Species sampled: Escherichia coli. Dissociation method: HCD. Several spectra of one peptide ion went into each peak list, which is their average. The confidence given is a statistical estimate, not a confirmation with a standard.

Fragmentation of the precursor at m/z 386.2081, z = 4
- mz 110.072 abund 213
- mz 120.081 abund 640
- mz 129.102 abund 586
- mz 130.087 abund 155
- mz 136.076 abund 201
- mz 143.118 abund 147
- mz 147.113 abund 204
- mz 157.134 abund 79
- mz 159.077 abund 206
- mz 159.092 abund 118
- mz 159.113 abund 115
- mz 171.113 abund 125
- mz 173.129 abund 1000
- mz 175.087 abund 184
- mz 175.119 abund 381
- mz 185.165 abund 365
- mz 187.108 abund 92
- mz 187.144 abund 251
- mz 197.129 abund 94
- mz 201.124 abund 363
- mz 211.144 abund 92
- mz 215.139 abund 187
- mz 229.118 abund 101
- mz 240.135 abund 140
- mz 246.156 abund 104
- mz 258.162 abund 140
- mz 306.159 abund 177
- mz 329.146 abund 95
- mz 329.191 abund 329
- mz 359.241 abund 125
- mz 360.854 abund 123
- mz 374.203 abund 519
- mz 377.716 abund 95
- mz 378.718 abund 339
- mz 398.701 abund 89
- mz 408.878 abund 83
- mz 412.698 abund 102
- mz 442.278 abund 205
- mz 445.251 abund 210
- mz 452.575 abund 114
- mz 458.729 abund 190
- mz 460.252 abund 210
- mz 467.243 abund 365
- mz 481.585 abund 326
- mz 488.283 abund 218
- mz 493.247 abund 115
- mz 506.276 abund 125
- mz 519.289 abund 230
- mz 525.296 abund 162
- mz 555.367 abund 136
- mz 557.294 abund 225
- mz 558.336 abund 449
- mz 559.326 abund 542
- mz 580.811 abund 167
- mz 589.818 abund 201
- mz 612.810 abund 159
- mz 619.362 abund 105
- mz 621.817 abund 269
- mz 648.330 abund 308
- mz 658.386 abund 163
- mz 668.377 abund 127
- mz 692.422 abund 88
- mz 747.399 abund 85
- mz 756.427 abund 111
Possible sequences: {"VSLEKNDHLM(+15.99)LAR": 0.99}
Bond coverage: 11 of 12
Fragment annotation:
| m/z | ion |
|---|---|
| 175.12 | y1 |
| 246.16 | y2 |
| 359.24 | y3 |
| 506.28 | y4 |
| 619.36 | y5 |
| 756.43 | y6 |
| 493.25 | y8++ |
| 557.29 | y9++ |
| 621.82 | y10++ |
| 452.58 | y11+++ |
| 481.59 | y12+++ |
| 187.11 | b2 |
| 442.28 | y4-CH4SO |
| 555.37 | y5-CH4SO |
| 692.42 | y6-CH4SO |
| 525.30 | y9-CH4SO++ |
| 589.82 | y10-CH4SO++ |
| 612.81 | y10-H2O++ |
| 159.11 | a2 |
| 445.25 | internal LM(+15.99)LA |
| 110.07 | Imm-H |